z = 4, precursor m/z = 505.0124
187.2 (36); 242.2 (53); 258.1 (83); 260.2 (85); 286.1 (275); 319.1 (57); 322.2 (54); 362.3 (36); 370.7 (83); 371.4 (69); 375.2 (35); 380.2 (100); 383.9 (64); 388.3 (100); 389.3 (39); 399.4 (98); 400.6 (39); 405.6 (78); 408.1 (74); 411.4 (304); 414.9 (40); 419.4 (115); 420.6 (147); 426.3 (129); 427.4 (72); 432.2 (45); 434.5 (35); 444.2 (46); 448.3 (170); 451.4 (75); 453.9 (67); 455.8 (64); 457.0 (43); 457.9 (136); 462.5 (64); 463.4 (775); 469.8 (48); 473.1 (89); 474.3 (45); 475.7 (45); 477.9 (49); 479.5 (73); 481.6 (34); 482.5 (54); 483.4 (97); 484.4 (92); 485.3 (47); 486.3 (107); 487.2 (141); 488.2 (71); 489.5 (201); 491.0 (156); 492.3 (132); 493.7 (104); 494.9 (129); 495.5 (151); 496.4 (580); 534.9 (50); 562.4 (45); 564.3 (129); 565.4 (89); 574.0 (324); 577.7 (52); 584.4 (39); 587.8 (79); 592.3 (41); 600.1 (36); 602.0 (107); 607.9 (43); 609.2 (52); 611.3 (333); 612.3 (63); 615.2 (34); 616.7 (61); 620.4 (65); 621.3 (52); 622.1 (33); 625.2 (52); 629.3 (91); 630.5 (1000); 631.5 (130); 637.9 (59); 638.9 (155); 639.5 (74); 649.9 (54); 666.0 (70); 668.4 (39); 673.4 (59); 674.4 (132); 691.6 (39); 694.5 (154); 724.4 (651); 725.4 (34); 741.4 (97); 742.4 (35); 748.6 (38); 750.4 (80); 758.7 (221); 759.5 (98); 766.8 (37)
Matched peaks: 388.3 (y3), 463.4 (b11^3+), 483.4 (b4-NH3 or y4-H2O), 574.0 (b9^2+), 694.5 (b11^2+), 758.7 (y6), 759.5 (y6 M+1)
Best hit: [+57.0215]-AQKDEEKMEIQEIQLK
ID confidence: tentative, 40%
Alternative assignments: AQK[+57.0215]DEEKMEIQEIQLK - speculative, 15%; AQKD[+57.0215]EEKMEIQEIQLK - speculative, 10%
The doubt is over which residue is modified.
Neutral mass: 2016.020 Da

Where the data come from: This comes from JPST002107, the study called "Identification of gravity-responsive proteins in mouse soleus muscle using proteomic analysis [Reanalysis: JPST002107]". This sample is of Mus musculus origin. Sample conditions: strain: C57BL/6J; material: soleus muscle; treatment: hindlimb unloading. Protein digestion was performed with trypsin. For these measurements the instrument was LTQ Orbitrap Elite. Fragments were measured at unit resolution, so match them within 0.5 m/z.